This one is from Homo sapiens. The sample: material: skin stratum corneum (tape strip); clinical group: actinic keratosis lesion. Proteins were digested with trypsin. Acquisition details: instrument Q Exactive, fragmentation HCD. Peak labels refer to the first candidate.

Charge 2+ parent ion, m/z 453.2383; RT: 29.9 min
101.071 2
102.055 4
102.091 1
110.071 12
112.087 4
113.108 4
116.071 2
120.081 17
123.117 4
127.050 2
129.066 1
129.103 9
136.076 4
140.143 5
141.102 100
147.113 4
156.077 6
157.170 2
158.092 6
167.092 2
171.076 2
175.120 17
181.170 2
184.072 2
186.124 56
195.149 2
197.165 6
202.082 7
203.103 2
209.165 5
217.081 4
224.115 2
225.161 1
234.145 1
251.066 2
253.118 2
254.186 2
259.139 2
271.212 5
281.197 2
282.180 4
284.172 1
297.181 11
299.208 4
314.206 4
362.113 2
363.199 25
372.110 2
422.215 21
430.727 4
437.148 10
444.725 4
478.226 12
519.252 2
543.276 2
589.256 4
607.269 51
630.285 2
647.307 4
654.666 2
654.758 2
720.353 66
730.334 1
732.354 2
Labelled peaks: 175.120 = y1, 363.199 = y3, 478.226 = y4, 607.269 = y5, 720.353 = y6, 186.124 = b1, 299.208 = b2, 543.276 = b4, 158.092 = y1-NH3, 259.139 = y2-NH3, 589.256 = y5-H2O, 281.197 = b2-H2O, 282.180 = b2-NH3, 271.212 = a2, 444.725 = precursor-NH3 2+, 102.055 = immonium E, 112.087 = immonium R-NH3
Putative peptide: [Carbamidomethyl]-KLEDSTR [medium, 80%]; K[Carbamidomethyl]LEDSTR [very low, 10%]
Protein: Desmoplakin (DSP, P15924)
Protein positions: 1916-1922